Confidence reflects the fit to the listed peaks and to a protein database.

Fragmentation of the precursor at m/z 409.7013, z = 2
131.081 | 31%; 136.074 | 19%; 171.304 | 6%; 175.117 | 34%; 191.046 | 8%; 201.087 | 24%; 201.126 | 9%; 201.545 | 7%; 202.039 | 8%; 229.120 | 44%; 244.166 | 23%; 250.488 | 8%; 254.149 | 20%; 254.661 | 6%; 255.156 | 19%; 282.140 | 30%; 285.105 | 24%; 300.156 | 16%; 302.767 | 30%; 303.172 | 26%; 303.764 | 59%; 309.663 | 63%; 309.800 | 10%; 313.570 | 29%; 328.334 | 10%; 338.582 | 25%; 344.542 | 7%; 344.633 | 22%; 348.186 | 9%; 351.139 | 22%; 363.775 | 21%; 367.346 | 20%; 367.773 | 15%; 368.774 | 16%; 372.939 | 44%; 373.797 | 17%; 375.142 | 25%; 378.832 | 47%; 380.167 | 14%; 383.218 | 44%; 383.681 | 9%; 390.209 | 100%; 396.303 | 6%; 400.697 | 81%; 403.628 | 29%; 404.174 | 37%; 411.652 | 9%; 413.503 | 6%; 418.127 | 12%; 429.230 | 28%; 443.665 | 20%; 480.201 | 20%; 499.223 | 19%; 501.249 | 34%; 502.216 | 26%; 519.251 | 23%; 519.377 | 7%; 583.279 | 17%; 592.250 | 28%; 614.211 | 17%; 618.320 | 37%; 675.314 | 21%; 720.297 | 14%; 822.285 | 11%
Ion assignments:
| m/z | ion |
|---|---|
| 390.209 | y(3) |
| 400.697 | p-18(2+) |
| 309.663 | y(5)(2+) |
| 618.320 | y(5) |
| 175.117 | y(1) |
| 201.087 | b(2) |
| 519.251 | y(4) |
| 300.156 | b(3) |
Possible sequences:
  EAVESQR (0.95)
Mods: none | Precursor error: -6.0 ppm | Explained intensity: 25% | Backbone bonds with an ion: 4 of 6 | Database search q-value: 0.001 | Protein: Alpha-taxilin (TXLNA, P40222) | Protein positions: 365-371 | Organism: Homo sapiens | Observed mass: 817.388 Da

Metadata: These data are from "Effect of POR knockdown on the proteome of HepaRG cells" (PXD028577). The sample originates from Homo sapiens. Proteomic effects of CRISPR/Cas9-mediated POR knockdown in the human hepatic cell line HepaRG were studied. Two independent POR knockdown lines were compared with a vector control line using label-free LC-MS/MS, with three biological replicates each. The sample: strain: HepaRG; material: differentiated HepaRG cells. Digestion enzyme: trypsin. Source instrument: 6550 iFunnel Q-TOF LC/MS.